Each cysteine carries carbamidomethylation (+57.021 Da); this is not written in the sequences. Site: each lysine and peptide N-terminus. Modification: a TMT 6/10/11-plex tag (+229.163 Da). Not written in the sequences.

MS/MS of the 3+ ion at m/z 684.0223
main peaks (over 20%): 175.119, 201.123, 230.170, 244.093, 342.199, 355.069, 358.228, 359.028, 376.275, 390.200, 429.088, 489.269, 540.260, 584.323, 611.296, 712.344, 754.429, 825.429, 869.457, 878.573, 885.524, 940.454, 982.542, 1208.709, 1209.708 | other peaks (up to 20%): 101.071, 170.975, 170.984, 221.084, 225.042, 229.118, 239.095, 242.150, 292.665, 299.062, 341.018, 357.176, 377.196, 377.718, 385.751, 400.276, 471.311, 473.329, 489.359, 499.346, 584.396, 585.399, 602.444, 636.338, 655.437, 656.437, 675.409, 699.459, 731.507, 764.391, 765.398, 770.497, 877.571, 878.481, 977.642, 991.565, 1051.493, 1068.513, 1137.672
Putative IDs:
1) QPEVADLQDLTAYAMR: high, 99%
Mods: only the fixed ones; Elemental formula: C86[13C]4H145N22[15N]O29S; Theoretical neutral mass: 2049.0404 Da; Matched intensity: 40%; Bond coverage: 12 of 15
Peak identities: 175.119 y1 | 377.196 y3 | 540.260 y4 | 611.296 y5 | 712.344 y6 | 825.429 y7 | 940.454 y8 | 1068.513 y9 | 358.228 b1 | 584.323 b3 | 754.429 b5 | 869.457 b6 | 982.542 b7 | 1051.493 y9-NH3 | 357.176 internal-DLQ | 101.071 imm Q | 230.170 whole tag
Likely co-fragmented peptide: CVFQLLK, charge 2, m/z 683.42; its peaks: 376.275 y1 | 489.269 b2 | 489.359 y2 | 602.444 y3 | 636.338 b3 | 764.391 b4 | 877.571 y5

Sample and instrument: Sample from Oceanidesulfovibrio marinus. Conditions of this sample: run type: fraction series; strain: CS1; material: cells. Protease used: trypsin. Acquisition details: instrument Q Exactive Plus, fragmentation HCD.